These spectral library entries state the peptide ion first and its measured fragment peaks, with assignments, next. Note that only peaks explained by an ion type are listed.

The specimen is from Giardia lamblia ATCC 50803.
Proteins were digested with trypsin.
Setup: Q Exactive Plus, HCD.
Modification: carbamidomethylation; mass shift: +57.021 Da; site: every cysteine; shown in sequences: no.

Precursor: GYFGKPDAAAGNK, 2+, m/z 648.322
120.081 55 imm. F
129.102 100 y1-H2O
130.086 11 y1-NH3
136.076 14 imm. Y
147.113 23 y1
186.124 39 internal GK
193.097 33 a2
221.092 24 b2
244.129 4 y2-NH3
261.155 7 y2
318.177 10 y3
333.192 16 internal FGK
355.161 5 internal PDAA
368.160 11 b3
372.188 4 y8++
389.214 9 y4
397.184 3 a4
425.182 7 b4
426.197 6 internal PDAAA
436.237 6 y9++
460.250 4 y5
464.745 4 y10++
531.289 14 y6
538.281 18 y11++
639.315 3 precursor-H2O++
639.814 5 precursor-NH3++
725.364 4 y8-H2O
726.344 7 y8-NH3
743.368 85 y8
871.466 5 y9
907.426 4 b9
911.460 3 y10-NH3
928.485 21 y10
978.475 3 b10
1035.498 4 b11
1075.554 10 y11
Assignment confidence: 0.99

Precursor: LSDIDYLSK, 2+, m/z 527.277
84.081 7 imm. K-NH3
86.097 100 imm. L/I
88.040 3 imm. D
129.102 15 y1-H2O
130.086 3 y1-NH3
136.076 30 imm. Y
147.113 6 y1
173.128 18 a2
183.113 3 b2-H2O
201.123 15 b2
229.118 3 internal DI
234.146 3 y2
249.160 15 internal YL-CO
277.155 4 internal YL
316.151 2 b3
347.230 2 y3
510.294 2 y4
625.318 2 y5
738.403 2 y6
853.432 5 y7
940.467 5 y8
Assignment confidence: 0.99

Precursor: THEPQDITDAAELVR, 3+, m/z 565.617
158.092 5 y1-NH3
159.077 7 internal DA-CO
175.119 33 y1
187.071 7 internal DA
189.087 5 internal TD-CO
201.123 19 internal DI-CO
215.139 7 internal IT
217.082 19 internal TD
226.118 5 internal PQ
229.118 6 internal DI
239.113 30 b2
274.187 10 y2
288.117 7 internal TDA
297.137 12 b5++
312.154 5 internal DIT-H2O
330.164 6 internal DIT
341.146 15 internal PQD
346.136 13 b6-NH3++
354.650 25 b6++
368.156 61 b3
387.271 27 y3
411.193 10 b7++
452.712 6 b8-H2O++
454.228 5 internal PQDI
461.717 16 b8++
470.185 9 internal EPQD
516.313 46 y4
519.233 5 b9++
587.351 71 y5
593.266 18 b5
658.388 73 y6
690.286 5 b6-H2O
691.272 7 b6-NH3
708.294 100 b6
773.415 82 y7
821.378 25 b7
856.447 7 y8-H2O
874.462 90 y8
1037.454 9 b9
Assignment confidence: 0.99

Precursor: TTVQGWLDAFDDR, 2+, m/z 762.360
120.081 12 imm. F
159.092 6 imm. W
173.128 10 internal TV-CO
175.107 12 a2
175.119 27 y1
183.113 3 internal TV-H2O
185.092 45 b2-H2O
186.085 4 internal QG
200.139 5 internal VQ-CO
201.124 8 internal TV
203.102 32 b2
228.134 28 internal VQ
284.160 44 b3-H2O
290.146 33 y2
302.171 5 b3
329.182 4 internal TVQ
372.166 7 internal QGW
405.170 10 y3
430.232 5 b4
469.242 4 b5-H2O
471.234 3 internal VQGW
552.240 13 y4
602.773 17 y10-H2O++
623.278 44 y5
655.324 4 b6-H2O
738.305 42 y6
851.388 52 y7
1037.468 29 y8
1094.490 100 y9
1204.545 5 y10-H2O
1205.524 22 y10-NH3
1222.550 29 y10
1321.613 11 y11
Assignment confidence: 0.99